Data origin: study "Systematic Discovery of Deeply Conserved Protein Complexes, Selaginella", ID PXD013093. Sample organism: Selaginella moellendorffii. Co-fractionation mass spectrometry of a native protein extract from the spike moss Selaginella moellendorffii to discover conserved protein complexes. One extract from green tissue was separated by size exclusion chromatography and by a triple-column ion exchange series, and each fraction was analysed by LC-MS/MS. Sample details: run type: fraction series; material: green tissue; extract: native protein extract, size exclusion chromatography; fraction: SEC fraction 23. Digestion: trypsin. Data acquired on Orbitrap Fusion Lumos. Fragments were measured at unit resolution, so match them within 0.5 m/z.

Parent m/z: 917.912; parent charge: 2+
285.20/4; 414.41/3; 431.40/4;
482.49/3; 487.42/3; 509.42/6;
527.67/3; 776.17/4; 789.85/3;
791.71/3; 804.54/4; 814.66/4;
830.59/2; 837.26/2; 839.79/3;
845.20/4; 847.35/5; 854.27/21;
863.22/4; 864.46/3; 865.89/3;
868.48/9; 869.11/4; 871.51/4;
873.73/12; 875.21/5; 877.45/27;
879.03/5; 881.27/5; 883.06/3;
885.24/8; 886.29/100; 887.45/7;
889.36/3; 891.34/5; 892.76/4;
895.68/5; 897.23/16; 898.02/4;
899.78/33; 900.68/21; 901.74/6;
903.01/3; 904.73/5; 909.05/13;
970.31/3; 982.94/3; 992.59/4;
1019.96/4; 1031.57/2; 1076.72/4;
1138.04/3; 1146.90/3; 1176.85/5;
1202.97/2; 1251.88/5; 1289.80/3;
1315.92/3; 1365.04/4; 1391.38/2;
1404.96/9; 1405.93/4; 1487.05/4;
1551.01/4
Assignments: 431.40 y3 +HM[Oxidation]K; 1251.88 y10; 1365.04 y11 +L; 1551.01 y13 +EG; 776.17 y13^2; 814.66 b7; 1176.85 b10 +SQM[Oxidation]; 1289.80 b11 +I; 1404.96 b12 +D; 873.73 a8; 909.05 prec-H2O^2; 1405.93 b12 13C
What it could be:
* FHEGLTESQM[Oxidation]IDHM[Oxidation]K, strong
PTMs: oxidation on M10 and oxidation on M14
Monoisotopic mass: 1833.8026 Da
Intensity explained: 15%
Cleavages seen: 7 of 14
Observed mass: 1833.809 Da
Residues whose order the peaks leave open: F1-H2, E3-G4, T6-E7, S8-M10, H13-K15